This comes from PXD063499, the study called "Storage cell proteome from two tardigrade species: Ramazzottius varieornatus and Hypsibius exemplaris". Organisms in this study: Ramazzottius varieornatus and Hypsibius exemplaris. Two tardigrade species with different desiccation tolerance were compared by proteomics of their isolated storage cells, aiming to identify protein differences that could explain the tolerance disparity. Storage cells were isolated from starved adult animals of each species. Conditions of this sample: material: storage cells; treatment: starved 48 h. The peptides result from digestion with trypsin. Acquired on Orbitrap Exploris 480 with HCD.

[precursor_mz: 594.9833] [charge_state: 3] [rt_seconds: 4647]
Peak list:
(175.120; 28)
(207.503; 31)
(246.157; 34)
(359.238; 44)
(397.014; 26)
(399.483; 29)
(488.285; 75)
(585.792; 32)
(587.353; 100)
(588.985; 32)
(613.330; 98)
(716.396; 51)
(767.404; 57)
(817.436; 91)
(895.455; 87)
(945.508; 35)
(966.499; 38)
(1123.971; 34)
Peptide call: DDRLLPGAGATEVELAR
Assignment confidence: 99%
Chemical formula: C75H127N23O27 | Calculated monoisotopic mass: 1781.9272 Da | Matched intensity: 83% | Bonds covered: 11 of 16 | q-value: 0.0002 | Protein match: T-complex protein 1 subunit theta (RvY_14380-1, A0A1D1VR29) | Taxon: Ramazzottius varieornatus | Order taken from the database: D1-L5, P6-G7
Explained peaks: y1 +R (175.120) | y2 +A (246.157) | y3 +L (359.238) | y4 +E (488.285) | y5 +V (587.353) | y6 +E (716.396) | y7 +T (817.436) | y9 +GA (945.508) | b5 (613.330) | b7 +PG (767.404) | b9 +AG (895.455) | b10 +A (966.499) | precursor-H2O^3 (588.985)